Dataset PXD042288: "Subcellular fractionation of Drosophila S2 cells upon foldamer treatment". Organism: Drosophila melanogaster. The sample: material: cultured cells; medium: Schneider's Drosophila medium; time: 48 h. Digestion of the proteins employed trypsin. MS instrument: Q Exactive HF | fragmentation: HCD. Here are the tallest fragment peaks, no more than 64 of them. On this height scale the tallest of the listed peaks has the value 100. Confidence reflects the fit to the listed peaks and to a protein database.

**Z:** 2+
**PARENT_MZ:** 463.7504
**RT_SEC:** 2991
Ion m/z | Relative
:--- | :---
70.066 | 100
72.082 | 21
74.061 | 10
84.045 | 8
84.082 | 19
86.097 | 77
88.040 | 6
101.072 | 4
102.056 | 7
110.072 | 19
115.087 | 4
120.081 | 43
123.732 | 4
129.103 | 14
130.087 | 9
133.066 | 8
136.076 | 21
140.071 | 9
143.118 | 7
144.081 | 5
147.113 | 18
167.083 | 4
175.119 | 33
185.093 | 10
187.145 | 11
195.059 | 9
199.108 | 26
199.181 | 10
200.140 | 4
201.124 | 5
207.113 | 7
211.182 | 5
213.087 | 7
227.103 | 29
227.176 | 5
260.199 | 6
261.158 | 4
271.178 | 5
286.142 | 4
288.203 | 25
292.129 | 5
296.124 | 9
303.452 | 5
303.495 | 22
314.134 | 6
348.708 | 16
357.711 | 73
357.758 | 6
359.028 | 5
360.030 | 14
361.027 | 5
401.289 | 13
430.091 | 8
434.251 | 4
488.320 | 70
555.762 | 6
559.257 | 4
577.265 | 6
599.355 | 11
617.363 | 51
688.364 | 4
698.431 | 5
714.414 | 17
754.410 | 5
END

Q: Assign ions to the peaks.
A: 175.119 = y1, 288.203 = y2, 401.289 = y3, 488.320 = y4, 617.363 = y5, 714.414 = y6, 357.711 = y6++, 213.087 = b2, 271.178 = y2-NH3, 599.355 = y5-H2O, 348.708 = y6-H2O++, 292.129 = b3-H2O, 84.045 = a1, 185.093 = a2, 199.108 = int TP, 199.181 = int LL-CO, 201.124 = int SL, 227.103 = int PE, 227.176 = int LL, 296.124 = int PES-H2O, 314.134 = int PES, 70.066 = immonium P, 74.061 = immonium T, 86.097 = immonium L/I, 101.072 = immonium Q, 102.056 = immonium E

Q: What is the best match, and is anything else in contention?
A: (pyro)-QTPESLLR, probability 0.99